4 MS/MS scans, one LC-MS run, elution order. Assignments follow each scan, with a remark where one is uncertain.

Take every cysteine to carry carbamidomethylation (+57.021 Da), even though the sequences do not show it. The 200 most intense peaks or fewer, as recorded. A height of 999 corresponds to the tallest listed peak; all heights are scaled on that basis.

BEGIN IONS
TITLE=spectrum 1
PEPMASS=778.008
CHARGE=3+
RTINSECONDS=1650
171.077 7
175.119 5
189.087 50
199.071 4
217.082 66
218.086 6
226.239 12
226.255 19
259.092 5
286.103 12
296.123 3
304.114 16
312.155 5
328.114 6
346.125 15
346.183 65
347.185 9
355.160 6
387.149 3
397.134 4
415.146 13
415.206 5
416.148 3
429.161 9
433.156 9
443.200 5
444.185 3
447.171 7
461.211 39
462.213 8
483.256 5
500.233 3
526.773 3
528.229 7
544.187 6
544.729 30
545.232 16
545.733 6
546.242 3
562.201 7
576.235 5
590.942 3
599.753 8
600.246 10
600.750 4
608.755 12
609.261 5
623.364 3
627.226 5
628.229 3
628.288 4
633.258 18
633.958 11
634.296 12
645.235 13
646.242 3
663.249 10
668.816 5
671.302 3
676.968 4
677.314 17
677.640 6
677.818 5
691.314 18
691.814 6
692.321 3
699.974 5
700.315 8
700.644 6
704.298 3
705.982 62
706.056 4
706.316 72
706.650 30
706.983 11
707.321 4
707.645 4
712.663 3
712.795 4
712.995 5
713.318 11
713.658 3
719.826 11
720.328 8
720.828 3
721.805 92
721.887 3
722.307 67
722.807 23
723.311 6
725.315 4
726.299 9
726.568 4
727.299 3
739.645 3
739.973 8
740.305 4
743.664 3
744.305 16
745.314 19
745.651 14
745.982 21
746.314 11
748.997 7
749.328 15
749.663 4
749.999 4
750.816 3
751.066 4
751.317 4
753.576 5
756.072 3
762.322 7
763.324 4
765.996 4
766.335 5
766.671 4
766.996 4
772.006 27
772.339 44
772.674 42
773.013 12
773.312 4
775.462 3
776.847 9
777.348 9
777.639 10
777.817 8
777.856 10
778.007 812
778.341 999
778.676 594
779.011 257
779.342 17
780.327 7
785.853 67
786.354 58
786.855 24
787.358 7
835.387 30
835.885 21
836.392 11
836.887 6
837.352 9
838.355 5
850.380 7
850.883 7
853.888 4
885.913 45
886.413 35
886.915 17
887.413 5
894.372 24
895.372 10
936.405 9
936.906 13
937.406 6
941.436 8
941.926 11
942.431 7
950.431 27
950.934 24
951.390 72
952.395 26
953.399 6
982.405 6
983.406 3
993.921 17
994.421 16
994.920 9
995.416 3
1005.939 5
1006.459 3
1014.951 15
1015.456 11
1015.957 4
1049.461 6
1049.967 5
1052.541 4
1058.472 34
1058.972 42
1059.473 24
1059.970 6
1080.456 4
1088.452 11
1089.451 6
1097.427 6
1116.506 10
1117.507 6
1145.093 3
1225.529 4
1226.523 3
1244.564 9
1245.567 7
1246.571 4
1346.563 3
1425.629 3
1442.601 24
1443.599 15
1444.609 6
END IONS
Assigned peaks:
ion	m/z
y1	175.119
y4	346.183
y5	461.211
y6	576.235
y7	633.258
y8	780.327
y9	837.352
y10	894.372
y11	951.390
y12	1088.452
y12(2+)	544.729
y13(2+)	608.755
y15	1442.601
y15(2+)	721.805
y16(2+)	785.853
y17(2+)	835.387
y18(2+)	885.913
y19(2+)	950.431
y20(2+)	1014.951
y20(3+)	676.968
y21(2+)	1058.472
y21(3+)	705.982
y22(3+)	748.997
b2	217.082
b3	304.114
b4	433.156
b5	562.201
b6	663.249
b7	762.322
b10	1116.506
b11	1244.564
b12(2+)	691.314
b13(2+)	719.826
b16(2+)	850.380
b18(2+)	936.405
b19(2+)	993.921
y5-17	444.185
y13-18(2+)	599.753
y13-17(2+)	600.246
y15-18(2+)	712.795
y19-18(2+)	941.436
y19-17(2+)	941.926
y20-18(2+)	1005.939
y21-18(2+)	1049.461
b2-18	199.071
b3-18	286.103
b4-18	415.146
b5-18	544.187
b6-18	645.235
b7-18	744.305
a2	189.087
parent-18(3+)	772.006
parent-17(3+)	772.339
parent(3+)	778.007
int EE	259.092
int ESE-18	328.114
int ESE	346.125
int PEQ	355.160
int SEET	447.171
int KPEQ	483.256
b2+i	218.086
y4+i	347.185
b4-18+i	416.148
y5+i	462.213
y12(2+)+i	545.232
y12(2+)+2i	545.733
y13-17(2+)+i	600.750
y13(2+)+i	609.261
b6-18+i	646.242
b12(2+)+i	691.814
b12(2+)+2i	692.321
y21(3+)+i	706.316
y21(3+)+2i	706.650
y21(3+)+3i	706.983
b13(2+)+i	720.328
b13(2+)+2i	720.828
y15(2+)+i	722.307
y15(2+)+2i	722.807
y15(2+)+3i	723.311
y22(3+)+i	749.328
y22(3+)+2i	749.663
y22(3+)+3i	749.999
b7+i	763.324
parent-17(3+)+i	772.674
parent-17(3+)+2i	773.013
parent(3+)+i	778.341
parent(3+)+2i	778.676
parent(3+)+3i	779.011
y16(2+)+i	786.354
y16(2+)+2i	786.855
y16(2+)+3i	787.358
y17(2+)+i	835.885
y17(2+)+2i	836.392
y17(2+)+3i	836.887
y9+i	838.355
b16(2+)+i	850.883
y18(2+)+i	886.413
y18(2+)+2i	886.915
y18(2+)+3i	887.413
y10+i	895.372
b18(2+)+i	936.906
b18(2+)+2i	937.406
y19-17(2+)+i	942.431
y19(2+)+i	950.934
y11+i	952.395
y11+2i	953.399
b19(2+)+i	994.421
b19(2+)+2i	994.920
b19(2+)+3i	995.416
y20(2+)+i	1015.456
y20(2+)+2i	1015.957
y21-18(2+)+i	1049.967
y21(2+)+i	1058.972
y21(2+)+2i	1059.473
y21(2+)+3i	1059.970
y12+i	1089.451
b10+i	1117.507
b11+i	1245.567
b11+2i	1246.571
y15+i	1443.599
y15+2i	1444.609
First choice: SESEETVKPEQHGGGFGDN[+0.9840]GGGR (secure, 99%)
Modifications: deamidation on N19
Observed mass: 2331.002 Da
Order not fixed by the main ion series: P9-E10

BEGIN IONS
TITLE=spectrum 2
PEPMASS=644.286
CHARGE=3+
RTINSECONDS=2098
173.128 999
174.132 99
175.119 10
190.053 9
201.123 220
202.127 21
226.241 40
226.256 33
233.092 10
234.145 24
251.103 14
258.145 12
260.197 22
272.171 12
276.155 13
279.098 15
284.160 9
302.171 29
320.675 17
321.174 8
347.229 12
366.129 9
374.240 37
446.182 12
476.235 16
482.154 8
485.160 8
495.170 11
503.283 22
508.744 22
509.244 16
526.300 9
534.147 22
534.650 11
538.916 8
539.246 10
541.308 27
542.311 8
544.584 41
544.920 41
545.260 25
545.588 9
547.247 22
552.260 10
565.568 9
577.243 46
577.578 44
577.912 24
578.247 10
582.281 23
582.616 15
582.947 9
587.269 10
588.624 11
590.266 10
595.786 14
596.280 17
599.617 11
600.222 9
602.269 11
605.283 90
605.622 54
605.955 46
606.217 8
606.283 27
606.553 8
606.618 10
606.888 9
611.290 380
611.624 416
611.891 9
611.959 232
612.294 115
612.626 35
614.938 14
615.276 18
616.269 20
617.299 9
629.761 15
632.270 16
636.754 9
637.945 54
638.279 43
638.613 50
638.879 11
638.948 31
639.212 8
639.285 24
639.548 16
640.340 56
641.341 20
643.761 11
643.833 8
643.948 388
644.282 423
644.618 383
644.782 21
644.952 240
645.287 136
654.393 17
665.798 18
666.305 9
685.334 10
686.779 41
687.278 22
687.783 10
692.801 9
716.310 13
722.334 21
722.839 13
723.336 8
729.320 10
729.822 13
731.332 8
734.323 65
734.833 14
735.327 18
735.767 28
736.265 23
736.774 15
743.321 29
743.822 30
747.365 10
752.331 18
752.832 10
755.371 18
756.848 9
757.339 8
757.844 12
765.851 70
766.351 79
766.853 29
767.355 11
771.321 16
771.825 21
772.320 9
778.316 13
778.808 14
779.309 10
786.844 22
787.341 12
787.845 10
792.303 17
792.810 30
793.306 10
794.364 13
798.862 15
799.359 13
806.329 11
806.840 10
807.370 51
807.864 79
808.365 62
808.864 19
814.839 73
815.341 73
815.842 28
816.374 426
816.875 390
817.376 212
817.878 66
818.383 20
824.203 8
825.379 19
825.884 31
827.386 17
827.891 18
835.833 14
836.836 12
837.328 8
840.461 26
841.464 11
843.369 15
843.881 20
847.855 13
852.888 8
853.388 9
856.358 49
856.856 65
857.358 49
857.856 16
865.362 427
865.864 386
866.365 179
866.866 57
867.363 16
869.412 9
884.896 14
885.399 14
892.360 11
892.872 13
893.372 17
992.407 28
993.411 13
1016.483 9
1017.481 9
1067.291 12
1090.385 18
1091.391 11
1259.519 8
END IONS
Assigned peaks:
ion	m/z
y2	260.197
y3	374.240
y4	503.283
y5	640.340
y5(2+)	320.675
y6	755.371
y7	869.412
y8	1016.483
y8(2+)	508.744
y12(2+)	771.321
y13(2+)	814.839
y14(2+)	865.362
y14(3+)	577.243
y15(3+)	614.938
b2	201.123
b3	302.171
b5	476.235
b7	747.365
b13(2+)	778.808
b14(2+)	835.833
b15(2+)	892.360
y12-98(2+)	722.334
y13-98(2+)	765.851
y13-17(2+)	806.329
y14-18(2+)	856.358
y14-17(2+)	856.856
b3-18	284.160
b10-98(2+)	539.246
b11-18(2+)	636.754
b13-98(2+)	729.822
b14-98(2+)	786.844
a2	173.128
parent-98(3+)	611.290
parent-18(3+)	637.945
parent(3+)	643.948
a2+i	174.132
b2+i	202.127
y5(2+)+i	321.174
y8(2+)+i	509.244
y14(3+)+i	577.578
y14(3+)+2i	577.912
y14(3+)+3i	578.247
parent-98(3+)+i	611.624
parent-98(3+)+2i	611.959
parent-98(3+)+3i	612.294
y15(3+)+i	615.276
parent-18(3+)+i	638.279
parent-18(3+)+2i	638.613
parent-18(3+)+3i	638.948
y5+i	641.341
parent(3+)+i	644.282
parent(3+)+2i	644.618
parent(3+)+3i	644.952
y12-98(2+)+i	722.839
y12-98(2+)+2i	723.336
y13-98(2+)+i	766.351
y13-98(2+)+2i	766.853
y13-98(2+)+3i	767.355
y12(2+)+i	771.825
y12(2+)+2i	772.320
b13(2+)+i	779.309
b14-98(2+)+i	787.341
b14-98(2+)+2i	787.845
y13(2+)+i	815.341
y13(2+)+2i	815.842
y14-17(2+)+i	857.358
y14-17(2+)+2i	857.856
y14(2+)+i	865.864
y14(2+)+2i	866.365
y14(2+)+3i	866.866
y8+i	1017.481
First choice: SITSSRDS[+79.9663]FNDHENLK at M+1 (favoured, 80%) / SITSS[+79.9663]RDSFNDHENLK at M+1 (outside chance, 15%)
Too few site-determining ions to place the modification firmly.
Observed mass: 1929.836 Da (M+1 peak)

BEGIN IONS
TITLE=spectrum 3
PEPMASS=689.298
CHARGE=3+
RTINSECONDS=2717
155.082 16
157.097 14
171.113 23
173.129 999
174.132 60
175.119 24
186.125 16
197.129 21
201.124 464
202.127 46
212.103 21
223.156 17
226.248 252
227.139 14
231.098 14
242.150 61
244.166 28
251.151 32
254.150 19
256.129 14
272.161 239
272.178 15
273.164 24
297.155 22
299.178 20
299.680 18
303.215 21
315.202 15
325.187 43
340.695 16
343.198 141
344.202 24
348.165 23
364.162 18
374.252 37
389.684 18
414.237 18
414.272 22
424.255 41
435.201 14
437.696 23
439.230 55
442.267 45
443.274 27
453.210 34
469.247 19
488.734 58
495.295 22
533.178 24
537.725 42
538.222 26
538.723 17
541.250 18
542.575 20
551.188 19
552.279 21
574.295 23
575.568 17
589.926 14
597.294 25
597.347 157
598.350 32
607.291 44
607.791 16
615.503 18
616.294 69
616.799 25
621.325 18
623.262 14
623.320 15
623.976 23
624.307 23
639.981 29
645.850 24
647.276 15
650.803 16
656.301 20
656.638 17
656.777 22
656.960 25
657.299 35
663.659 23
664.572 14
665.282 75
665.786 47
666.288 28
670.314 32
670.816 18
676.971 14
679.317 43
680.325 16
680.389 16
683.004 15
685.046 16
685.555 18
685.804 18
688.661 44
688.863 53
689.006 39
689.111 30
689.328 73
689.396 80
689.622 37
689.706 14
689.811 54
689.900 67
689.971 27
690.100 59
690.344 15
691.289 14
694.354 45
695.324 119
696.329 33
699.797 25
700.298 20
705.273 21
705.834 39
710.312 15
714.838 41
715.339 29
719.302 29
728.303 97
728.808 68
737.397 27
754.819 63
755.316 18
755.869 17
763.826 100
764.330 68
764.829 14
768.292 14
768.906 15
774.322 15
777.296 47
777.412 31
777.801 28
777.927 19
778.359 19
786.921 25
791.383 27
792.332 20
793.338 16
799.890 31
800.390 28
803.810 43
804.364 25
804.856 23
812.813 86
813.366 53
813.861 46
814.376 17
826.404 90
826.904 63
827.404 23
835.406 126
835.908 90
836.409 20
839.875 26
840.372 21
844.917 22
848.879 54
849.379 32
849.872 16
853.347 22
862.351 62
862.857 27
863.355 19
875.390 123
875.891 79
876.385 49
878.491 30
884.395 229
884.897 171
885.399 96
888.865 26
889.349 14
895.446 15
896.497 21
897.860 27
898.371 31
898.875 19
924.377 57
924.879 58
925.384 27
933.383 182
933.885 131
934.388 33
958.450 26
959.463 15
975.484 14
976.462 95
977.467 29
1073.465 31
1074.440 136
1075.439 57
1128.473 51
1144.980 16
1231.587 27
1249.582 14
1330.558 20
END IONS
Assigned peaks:
ion	m/z
y2	303.215
y3	374.252
y4	541.250
y6	695.324
y6(2+)	348.165
y9	1074.440
y9(2+)	537.725
y12(2+)	665.282
y14(2+)	777.296
y15(2+)	812.813
y16(2+)	862.351
y17(2+)	897.860
y18(2+)	933.383
b2	201.124
b3	272.161
b4	343.198
b5	442.267
y6-98	597.347
y6-98(2+)	299.178
y7-98	778.359
y7-98(2+)	389.684
y9-98	976.462
y9-98(2+)	488.734
y12-98	1231.587
y12-98(2+)	616.294
y12-17(2+)	656.777
y13-98(2+)	699.797
y14-98(2+)	728.303
y14-18(2+)	768.292
y15-98(2+)	763.826
y15-18(2+)	803.810
y16-98(2+)	813.366
y16-18(2+)	853.347
y17-98(2+)	848.879
y17-18(2+)	888.865
y17-17(2+)	889.349
y18-98(2+)	884.395
y18-18(2+)	924.377
b3-18	254.150
b4-18	325.187
b5-18	424.255
b6-18	495.295
a2	173.129
a3	244.166
a4	315.202
a5	414.272
int PG	155.082
int VA	171.113
int VAA	242.150
int PGT	256.129
a2+i	174.132
b2+i	202.127
b3+i	273.164
b4+i	344.202
b5+i	443.274
y9(2+)+i	538.222
y9(2+)+2i	538.723
y6-98+i	598.350
y12-98(2+)+i	616.799
y12(2+)+i	665.786
y12(2+)+2i	666.288
y6+i	696.329
y13-98(2+)+i	700.298
y14-98(2+)+i	728.808
y15-98(2+)+i	764.330
y15-98(2+)+2i	764.829
y14(2+)+i	777.801
y16-98(2+)+i	813.861
y17-98(2+)+i	849.379
y16(2+)+i	862.857
y16(2+)+2i	863.355
y18-98(2+)+i	884.897
y18-98(2+)+2i	885.399
y18-18(2+)+i	924.879
y18-18(2+)+2i	925.384
y18(2+)+i	933.885
y18(2+)+2i	934.388
y9-98+i	977.467
y9+i	1075.439
First choice: TVAAVAGS[+79.9663]PGTPTT[+79.9663]PGS[+79.9663]ARK (secure, 98%)
Modifications: phosphorylation on S8, phosphorylation on T14 and phosphorylation on S17
Observed mass: 2064.872 Da
Order not fixed by the main ion series: T1-V2, G7-S8, P9-T11, P12-T14, P15-G16, R19-K20

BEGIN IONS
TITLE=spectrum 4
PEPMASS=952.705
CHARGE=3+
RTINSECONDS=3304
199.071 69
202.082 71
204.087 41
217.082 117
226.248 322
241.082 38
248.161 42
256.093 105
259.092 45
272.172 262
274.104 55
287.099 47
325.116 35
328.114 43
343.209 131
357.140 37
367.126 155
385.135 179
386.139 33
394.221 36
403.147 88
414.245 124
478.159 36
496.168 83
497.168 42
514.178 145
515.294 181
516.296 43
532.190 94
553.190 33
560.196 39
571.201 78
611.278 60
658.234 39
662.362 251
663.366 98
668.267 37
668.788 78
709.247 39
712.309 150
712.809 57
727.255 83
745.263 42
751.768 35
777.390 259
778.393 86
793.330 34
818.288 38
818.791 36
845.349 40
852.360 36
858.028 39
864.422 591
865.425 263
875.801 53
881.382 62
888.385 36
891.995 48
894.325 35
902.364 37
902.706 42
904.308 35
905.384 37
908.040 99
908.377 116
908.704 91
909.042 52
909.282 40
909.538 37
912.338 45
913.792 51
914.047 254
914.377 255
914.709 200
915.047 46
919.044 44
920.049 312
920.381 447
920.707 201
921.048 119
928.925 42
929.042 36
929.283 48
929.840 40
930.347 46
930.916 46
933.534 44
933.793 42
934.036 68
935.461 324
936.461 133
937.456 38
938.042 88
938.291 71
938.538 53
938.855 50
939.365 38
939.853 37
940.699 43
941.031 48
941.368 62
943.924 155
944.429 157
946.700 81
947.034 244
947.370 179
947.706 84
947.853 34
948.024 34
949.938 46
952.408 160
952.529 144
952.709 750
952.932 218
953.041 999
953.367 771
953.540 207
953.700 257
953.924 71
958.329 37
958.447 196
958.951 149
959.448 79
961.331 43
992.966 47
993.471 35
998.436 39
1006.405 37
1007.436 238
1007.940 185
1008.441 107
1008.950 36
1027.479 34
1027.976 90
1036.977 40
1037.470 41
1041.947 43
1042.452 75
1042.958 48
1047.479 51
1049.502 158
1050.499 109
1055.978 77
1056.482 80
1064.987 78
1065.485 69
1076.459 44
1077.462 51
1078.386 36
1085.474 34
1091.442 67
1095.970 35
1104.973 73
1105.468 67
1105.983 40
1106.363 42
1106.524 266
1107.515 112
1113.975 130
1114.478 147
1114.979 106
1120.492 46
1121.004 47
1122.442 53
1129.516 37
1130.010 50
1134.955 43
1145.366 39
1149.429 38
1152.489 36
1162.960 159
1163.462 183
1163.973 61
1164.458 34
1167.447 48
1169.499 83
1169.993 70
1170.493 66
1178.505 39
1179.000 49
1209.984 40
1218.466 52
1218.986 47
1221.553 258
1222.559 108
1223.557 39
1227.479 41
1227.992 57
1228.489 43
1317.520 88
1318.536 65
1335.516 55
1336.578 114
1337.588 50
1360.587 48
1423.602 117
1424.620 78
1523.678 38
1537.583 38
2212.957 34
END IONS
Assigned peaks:
ion	m/z
y2	272.172
y3	343.209
y4	414.245
y5	515.294
y6	662.362
y7	777.390
y8	864.422
y9	935.461
y10	1049.502
y11	1106.524
y12	1221.553
y12(2+)	611.278
y13	1336.578
y13(2+)	668.788
y14	1423.602
y14(2+)	712.309
y16(2+)	845.349
y19(2+)	1007.436
y22(2+)	1162.960
y23(2+)	1227.479
y25(2+)	1335.516
b3	274.104
b4	403.147
b5	532.190
b15(2+)	818.288
b16(2+)	875.801
b17(2+)	904.308
b18(2+)	961.331
y19-98(2+)	958.447
y20-18(2+)	1041.947
y21-98(2+)	1085.474
y22-98(2+)	1113.975
y23-98(2+)	1178.505
b3-18	256.093
b4-18	385.135
b5-18	514.178
b6-18	571.201
b7-98	658.234
b8-98	745.263
b10-18	1078.386
b11-18	1149.429
b13-98(2+)	668.267
b14-18(2+)	751.768
b15-98	1537.583
b18-98(2+)	912.338
b19-98(2+)	947.853
parent-98(3+)	920.049
parent-18(3+)	946.700
parent-17(3+)	947.034
parent(3+)	952.709
int SE-18	199.071
int SE	217.082
int EE-18	241.082
int EE	259.092
int N[+0.9840]GN	287.099
b4-18+i	386.139
y5+i	516.296
y6+i	663.366
y14(2+)+i	712.809
y7+i	778.393
b15(2+)+i	818.791
y8+i	865.425
parent-98(3+)+i	920.381
parent-98(3+)+2i	920.707
parent-98(3+)+3i	921.048
y9+i	936.461
y9+2i	937.456
parent-17(3+)+i	947.370
parent-17(3+)+2i	947.706
parent(3+)+i	953.041
y19-98(2+)+i	958.951
y19-98(2+)+2i	959.448
y19(2+)+i	1007.940
y19(2+)+2i	1008.441
y19(2+)+3i	1008.950
y20-18(2+)+i	1042.452
y20-18(2+)+2i	1042.958
y10+i	1050.499
y22-98(2+)+i	1114.478
y22-98(2+)+2i	1114.979
y22(2+)+i	1163.462
y22(2+)+2i	1163.973
y23-98(2+)+i	1179.000
y12+i	1222.559
y12+2i	1223.557
y13+i	1337.588
First choice: EGSEEGS[+79.9663]SPRAS[+79.9663]VSDN[+0.9840]GNASDFTAAPR (probable, 90%)
Modifications: phosphorylation on S7, phosphorylation on S12 and deamidation on N16
From protein: Vesicle-associated protein 1-2 (PVA12, Q9SHC8)
Protein positions: 136-162
Observed mass: 2855.093 Da
Order not fixed by the main ion series: E1-G2, G6-S8, P9-A11, S12-V13, P26-R27

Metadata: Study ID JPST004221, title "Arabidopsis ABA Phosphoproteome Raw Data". This sample is of Arabidopsis thaliana origin. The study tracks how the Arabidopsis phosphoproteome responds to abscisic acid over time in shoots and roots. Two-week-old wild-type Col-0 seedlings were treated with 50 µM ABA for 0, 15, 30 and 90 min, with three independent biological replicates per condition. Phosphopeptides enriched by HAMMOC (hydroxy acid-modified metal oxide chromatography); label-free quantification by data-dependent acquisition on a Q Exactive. The protease used was trypsin. The mass spectrometer used was Q Exactive, with HCD as the fragmentation method.